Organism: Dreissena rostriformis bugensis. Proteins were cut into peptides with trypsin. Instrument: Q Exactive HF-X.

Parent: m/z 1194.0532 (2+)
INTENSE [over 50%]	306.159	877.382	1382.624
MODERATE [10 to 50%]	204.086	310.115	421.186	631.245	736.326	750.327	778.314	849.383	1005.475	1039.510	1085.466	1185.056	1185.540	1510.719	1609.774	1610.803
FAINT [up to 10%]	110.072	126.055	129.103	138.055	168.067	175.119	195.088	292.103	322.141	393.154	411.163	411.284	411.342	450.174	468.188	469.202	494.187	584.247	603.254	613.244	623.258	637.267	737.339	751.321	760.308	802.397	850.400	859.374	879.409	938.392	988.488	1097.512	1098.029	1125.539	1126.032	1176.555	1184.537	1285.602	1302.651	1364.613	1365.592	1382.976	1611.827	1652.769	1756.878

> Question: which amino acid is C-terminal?
Residue: arginine (R).

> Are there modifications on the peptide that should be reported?
The answer is no.

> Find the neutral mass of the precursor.
2386.092 Da. Working: subtract the proton mass 1.00728 from the m/z, then multiply by 2.

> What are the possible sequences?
{"HGDTGYFVKPTVFSDVTDDMR": "99%"}

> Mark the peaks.
imm H: 110.072
y1: 175.119
b2: 195.088
b3-H2O: 292.103
y2: 306.159
b3: 310.115
TGY internal: 322.141
b4-H2O: 393.154
b4: 411.163
y3: 421.186
b5-H2O: 450.174
b5: 468.188
y10-NH3++: 584.247
a6: 603.254
b6-H2O: 613.244
b6: 631.245
y5: 637.267
y6: 736.326
a7: 750.327
b7-H2O: 760.308
b7: 778.314
b8-H2O: 859.374
b8: 877.382
y8: 938.392
b9: 1005.475
y18++: 1039.510
y9: 1085.466
y20++: 1125.539
y20++ iso1: 1126.032
y10: 1184.537
precursor-H2O++: 1185.056
precursor-NH3++: 1185.540
b12-NH3: 1285.602
b12: 1302.651
y12-H2O: 1364.613
y12-NH3: 1365.592
y12: 1382.624
y13: 1510.719
y14: 1609.774
y15: 1756.878

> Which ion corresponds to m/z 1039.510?
The annotation at m/z 1039.510 is y18++, which stands for the last 18 residues (TGYFVKPTVFSDVTDDMR), charge 2+.